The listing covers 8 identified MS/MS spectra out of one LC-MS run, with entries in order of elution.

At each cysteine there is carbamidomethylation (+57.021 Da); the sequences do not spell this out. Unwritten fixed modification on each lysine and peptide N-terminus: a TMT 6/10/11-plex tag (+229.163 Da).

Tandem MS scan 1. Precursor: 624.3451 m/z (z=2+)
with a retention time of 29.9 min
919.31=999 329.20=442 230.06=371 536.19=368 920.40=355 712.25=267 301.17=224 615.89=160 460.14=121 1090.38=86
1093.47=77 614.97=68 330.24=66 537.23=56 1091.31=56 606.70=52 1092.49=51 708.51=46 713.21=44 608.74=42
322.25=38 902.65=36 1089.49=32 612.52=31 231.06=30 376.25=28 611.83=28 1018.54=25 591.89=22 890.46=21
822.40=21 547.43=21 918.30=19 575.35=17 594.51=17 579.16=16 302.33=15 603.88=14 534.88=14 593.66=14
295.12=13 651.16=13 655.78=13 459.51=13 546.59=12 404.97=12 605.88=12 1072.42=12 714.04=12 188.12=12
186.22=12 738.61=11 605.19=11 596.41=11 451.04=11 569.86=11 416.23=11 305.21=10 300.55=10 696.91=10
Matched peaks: 376.25 y1, 536.19 y2, 822.40 y5, 919.31 y6, 460.14 y6²⁺, 329.20 b1, 712.25 b5, 301.17 a1, 537.23 y2 M+1, 713.21 b5 M+1, 920.40 y6 M+1
Suggested sequence: VPNGDCK
How sure: secure
Modified residues: only the fixed ones; Backbone bonds with an ion: 4 of 6; Order not fixed by the main ion series: N3-D5

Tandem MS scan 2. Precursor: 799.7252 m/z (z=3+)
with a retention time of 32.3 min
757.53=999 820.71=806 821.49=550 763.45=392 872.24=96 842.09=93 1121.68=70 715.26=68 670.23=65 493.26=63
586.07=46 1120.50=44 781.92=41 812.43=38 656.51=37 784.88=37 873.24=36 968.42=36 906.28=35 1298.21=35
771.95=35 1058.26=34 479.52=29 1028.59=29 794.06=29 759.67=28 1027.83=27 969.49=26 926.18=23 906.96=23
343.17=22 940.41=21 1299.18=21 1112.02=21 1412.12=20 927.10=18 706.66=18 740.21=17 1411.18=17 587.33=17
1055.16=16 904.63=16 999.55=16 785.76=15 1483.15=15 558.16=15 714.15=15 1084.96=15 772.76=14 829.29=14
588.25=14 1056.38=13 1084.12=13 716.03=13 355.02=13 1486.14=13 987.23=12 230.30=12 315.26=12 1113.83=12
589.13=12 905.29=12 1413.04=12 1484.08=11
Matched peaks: 757.53 y8, 872.24 y9, 1058.26 y11, 784.88 y15²⁺, 842.09 y17²⁺, 906.28 y18²⁺, 1027.83 y21²⁺, 343.17 b1, 586.07 b4, 715.26 b5, 493.26 b8²⁺, 670.23 b11²⁺, 763.45 b13²⁺, 820.71 b14²⁺, 940.41 b17²⁺, 1112.02 b21²⁺, 968.42 b8-NH3, 873.24 y9 M+1, 969.49 b8-NH3 M+1
Suggested sequence: IGGEEGGRPQEADDPAAGSQAR
How sure: secure
Modified residues: only the fixed ones; Backbone bonds with an ion: 10 of 21; Protein: Sphingomyelin phosphodiesterase 3 (Smpd3, Q9JJY3); Organism: Mus musculus; Order not fixed by the main ion series: G2-E4, P9-E11, A12-D13, P15-A17, G18-A21

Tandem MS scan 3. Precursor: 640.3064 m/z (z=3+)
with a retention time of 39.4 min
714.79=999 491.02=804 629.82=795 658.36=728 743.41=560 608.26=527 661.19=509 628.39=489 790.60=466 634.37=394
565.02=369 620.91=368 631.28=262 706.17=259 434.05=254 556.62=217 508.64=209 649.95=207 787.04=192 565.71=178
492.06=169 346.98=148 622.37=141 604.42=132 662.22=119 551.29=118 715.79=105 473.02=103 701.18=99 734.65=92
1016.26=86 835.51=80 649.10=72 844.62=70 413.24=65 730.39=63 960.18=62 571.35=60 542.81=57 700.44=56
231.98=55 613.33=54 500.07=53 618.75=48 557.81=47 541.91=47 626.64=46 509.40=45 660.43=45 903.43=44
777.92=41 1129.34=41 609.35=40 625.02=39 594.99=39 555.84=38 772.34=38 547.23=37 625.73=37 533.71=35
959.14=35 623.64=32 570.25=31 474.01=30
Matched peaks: 231.98 y2, 346.98 y3, 434.05 y4, 491.02 y5, 604.42 y6, 661.19 y7, 903.43 y9, 960.18 y10, 730.39 b7, 959.14 b9, 1016.26 b10, 508.64 b10²⁺, 1129.34 b11, 565.02 b11²⁺, 629.82 b12²⁺, 658.36 b13²⁺, 714.79 b14²⁺, 743.41 b15²⁺, 787.04 b16²⁺, 473.02 y5-H2O, 620.91 b12-H2O²⁺, 777.92 b16-H2O²⁺, 835.51 b17-H2O²⁺, 556.62 b11-H2O²⁺ or b11-NH3²⁺, 634.37 precursor-H2O³⁺, 474.01 y5-H2O M+1, 492.06 y5 M+1, 662.22 y7 M+1
Suggested sequence: GGGGSGQDNGLEGLGSDGR
How sure: secure
Modified residues: only the fixed ones; Backbone bonds with an ion: 10 of 18; Protein: U1 small nuclear ribonucleoprotein 70 kDa (Snrnp70, Q62376); Organism: Mus musculus; Order not fixed by the main ion series: G1-Q7, D8-N9, G18-R19

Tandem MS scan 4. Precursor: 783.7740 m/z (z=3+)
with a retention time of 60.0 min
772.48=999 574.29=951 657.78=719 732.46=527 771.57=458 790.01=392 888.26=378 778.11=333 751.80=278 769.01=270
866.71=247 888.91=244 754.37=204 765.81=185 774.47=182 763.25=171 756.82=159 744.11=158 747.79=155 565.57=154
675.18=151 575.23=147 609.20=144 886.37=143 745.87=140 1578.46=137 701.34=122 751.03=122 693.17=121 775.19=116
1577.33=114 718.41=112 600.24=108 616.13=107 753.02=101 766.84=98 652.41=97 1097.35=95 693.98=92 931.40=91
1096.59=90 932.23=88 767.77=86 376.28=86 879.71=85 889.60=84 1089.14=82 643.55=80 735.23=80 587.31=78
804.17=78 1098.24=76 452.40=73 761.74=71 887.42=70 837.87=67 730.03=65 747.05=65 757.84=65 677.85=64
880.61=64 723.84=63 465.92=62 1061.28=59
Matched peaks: 376.28 y1, 574.29 y3, 675.18 y4, 772.48 y5, 886.37 y6, 587.31 b1, 931.40 b5, 565.57 b7²⁺, 609.20 b8²⁺, 732.46 b10²⁺, 837.87 b12²⁺, 888.26 b13²⁺, 754.37 y5-H2O, 643.55 b9-H2O²⁺, 652.41 b9²⁺ or y10-H2O²⁺, 778.11 precursor-H2O³⁺, 575.23 y3 M+1, 887.42 y6 M+1
Suggested sequence: KLGSSPTSSCNPTPTK
How sure: secure
Modified residues: only the fixed ones; Backbone bonds with an ion: 9 of 15; Protein: Cytospin-B (Specc1, Q5SXY1); Organism: Mus musculus; Order not fixed by the main ion series: L2-S5, P6-T7, S9-C10, P14-T15

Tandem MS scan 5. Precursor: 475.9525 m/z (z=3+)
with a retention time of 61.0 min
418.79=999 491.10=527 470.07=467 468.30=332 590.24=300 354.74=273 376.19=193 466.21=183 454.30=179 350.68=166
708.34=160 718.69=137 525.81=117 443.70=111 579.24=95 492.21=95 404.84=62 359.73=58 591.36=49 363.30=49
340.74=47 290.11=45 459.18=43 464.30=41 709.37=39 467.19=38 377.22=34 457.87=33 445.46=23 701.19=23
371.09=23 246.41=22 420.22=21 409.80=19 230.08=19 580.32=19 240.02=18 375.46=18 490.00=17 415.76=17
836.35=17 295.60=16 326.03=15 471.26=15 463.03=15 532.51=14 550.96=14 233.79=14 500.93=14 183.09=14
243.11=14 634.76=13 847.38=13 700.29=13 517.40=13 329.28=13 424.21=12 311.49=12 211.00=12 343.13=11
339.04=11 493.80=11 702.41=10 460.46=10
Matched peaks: 376.19 y1, 491.10 y2, 590.24 y3, 359.73 y4²⁺, 466.21 b2, 579.24 b3, 290.11 b3²⁺, 708.34 b4, 354.74 b4²⁺, 418.79 b5²⁺, 468.30 b6²⁺, 525.81 b7²⁺, 350.68 y4-H2O²⁺, 459.18 b6-H2O²⁺, 470.07 precursor-H2O³⁺, 377.22 y1 M+1, 467.19 b2 M+1, 492.21 y2 M+1, 580.32 b3 M+1, 591.36 y3 M+1, 709.37 b4 M+1
Suggested sequence: VHLEQVDK
How sure: secure
Modified residues: only the fixed ones; Backbone bonds with an ion: 6 of 7; Protein: RING finger protein unkempt homolog (Unk, Q8BL48); Organism: Mus musculus; Order not fixed by the main ion series: V1-H2

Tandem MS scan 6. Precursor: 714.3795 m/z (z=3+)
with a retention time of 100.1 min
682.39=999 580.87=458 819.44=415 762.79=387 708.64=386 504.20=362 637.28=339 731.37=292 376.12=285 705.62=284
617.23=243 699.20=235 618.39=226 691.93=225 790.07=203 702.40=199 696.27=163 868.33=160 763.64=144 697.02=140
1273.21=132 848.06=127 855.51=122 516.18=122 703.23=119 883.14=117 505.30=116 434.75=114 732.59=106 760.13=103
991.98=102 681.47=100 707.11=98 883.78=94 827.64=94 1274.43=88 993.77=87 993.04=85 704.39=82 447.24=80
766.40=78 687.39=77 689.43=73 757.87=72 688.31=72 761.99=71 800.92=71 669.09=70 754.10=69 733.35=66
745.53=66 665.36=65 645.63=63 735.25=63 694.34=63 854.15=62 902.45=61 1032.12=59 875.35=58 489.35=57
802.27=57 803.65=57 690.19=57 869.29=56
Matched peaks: 376.12 y1, 447.24 y2, 504.20 y3, 617.23 y4, 731.37 y5, 868.33 y6, 434.75 y6²⁺, 902.45 b6, 516.18 b7²⁺, 580.87 b8²⁺, 637.28 b9²⁺, 705.62 b10²⁺, 819.44 b12²⁺, 848.06 b13²⁺, 762.79 b11²⁺ or y11²⁺, 708.64 precursor-H2O³⁺, 505.30 y3 M+1, 869.29 y6 M+1
Suggested sequence: AGMEFHEELHNLGAK
How sure: secure
Modified residues: only the fixed ones; Backbone bonds with an ion: 9 of 14; Order not fixed by the main ion series: A1-H6

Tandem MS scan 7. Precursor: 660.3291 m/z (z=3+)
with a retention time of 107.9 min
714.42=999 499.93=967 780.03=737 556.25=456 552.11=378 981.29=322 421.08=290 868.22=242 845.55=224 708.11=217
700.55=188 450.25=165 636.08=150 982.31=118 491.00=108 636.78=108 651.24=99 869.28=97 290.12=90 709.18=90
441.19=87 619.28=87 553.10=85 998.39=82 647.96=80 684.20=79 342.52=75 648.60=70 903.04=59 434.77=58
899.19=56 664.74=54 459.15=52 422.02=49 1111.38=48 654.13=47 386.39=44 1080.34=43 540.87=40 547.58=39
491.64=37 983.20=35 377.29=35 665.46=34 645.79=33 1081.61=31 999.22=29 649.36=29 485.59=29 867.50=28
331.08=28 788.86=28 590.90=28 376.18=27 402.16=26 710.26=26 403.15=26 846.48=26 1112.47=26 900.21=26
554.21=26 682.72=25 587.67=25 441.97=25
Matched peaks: 290.12 y2, 421.08 y3, 552.11 y4, 651.24 y5, 708.11 y6, 868.22 y7, 981.29 y8, 1080.34 y9, 540.87 y9²⁺, 647.96 y11²⁺, 331.08 b1, 402.16 b2, 459.15 b3, 684.20 b5, 450.25 b7²⁺, 998.39 b8, 499.93 b8²⁺, 636.08 b10²⁺, 664.74 b11²⁺, 714.42 b12²⁺, 780.03 b13²⁺, 845.55 b14²⁺, 441.19 b3-H2O, 491.00 y8²⁺ or b8-H2O²⁺, 556.25 b4 or b9²⁺, 422.02 y3 M+1, 553.10 y4 M+1, 709.18 y6 M+1, 869.28 y7 M+1, 982.31 y8 M+1, 999.22 b8 M+1
Suggested sequence: TAGPQSQVLCGVMMDR
How sure: secure
Modified residues: only the fixed ones; Backbone bonds with an ion: 12 of 15; Protein: Alpha-adducin (Add1, Q9QYC0); Organism: Mus musculus; Order not fixed by the main ion series: P4-Q5, S6-Q7, D15-R16

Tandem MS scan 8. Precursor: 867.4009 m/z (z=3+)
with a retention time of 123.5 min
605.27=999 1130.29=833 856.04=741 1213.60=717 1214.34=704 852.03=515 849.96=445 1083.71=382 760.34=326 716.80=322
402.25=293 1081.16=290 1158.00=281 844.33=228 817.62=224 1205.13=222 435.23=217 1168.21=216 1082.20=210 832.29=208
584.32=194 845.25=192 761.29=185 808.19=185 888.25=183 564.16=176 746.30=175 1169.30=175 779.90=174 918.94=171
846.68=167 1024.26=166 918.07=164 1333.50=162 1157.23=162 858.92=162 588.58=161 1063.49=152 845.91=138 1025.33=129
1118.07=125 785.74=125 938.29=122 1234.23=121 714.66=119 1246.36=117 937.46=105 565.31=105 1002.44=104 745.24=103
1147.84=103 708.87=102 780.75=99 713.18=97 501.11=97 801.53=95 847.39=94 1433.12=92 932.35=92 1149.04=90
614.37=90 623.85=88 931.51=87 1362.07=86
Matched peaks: 435.23 y3, 564.16 y4, 808.19 y6, 937.46 y7, 1024.26 y8, 1081.16 y9, 1168.21 y10, 584.32 b3, 713.18 b4, 844.33 b5, 931.51 b6, 1002.44 b7, 1246.36 b9, 716.80 b11²⁺, 760.34 b12²⁺, 832.29 b14²⁺, 1083.71 b18²⁺, 1157.23 b19²⁺, 1213.60 b20²⁺, 779.90 b13-H2O²⁺, 1025.33 y8 M+1, 1082.20 y9 M+1, 1169.30 y10 M+1
Suggested sequence: QIIEMSADEDASGSEDEEFIR
How sure: probable
Modified residues: only the fixed ones; Backbone bonds with an ion: 15 of 20; Protein: Protein piccolo (Pclo, Q9QYX7); Organism: Mus musculus; Order not fixed by the main ion series: Q1-I3, D8-E9, D10-A11, D16-E17

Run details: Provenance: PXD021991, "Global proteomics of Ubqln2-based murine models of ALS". Species listed for the study: Homo sapiens and Mus musculus. Recorded for this sample: material: hippocampus; tmt channels: Ubqln2 knockout and wild type littermates mixed; method: TMT10-plex SPS-MS3, Orbitrap Fusion; fraction: 5. Proteins were cut into peptides with trypsin. The fragments were produced by CID. Low-resolution MS/MS; allow 0.5 m/z on fragment masses.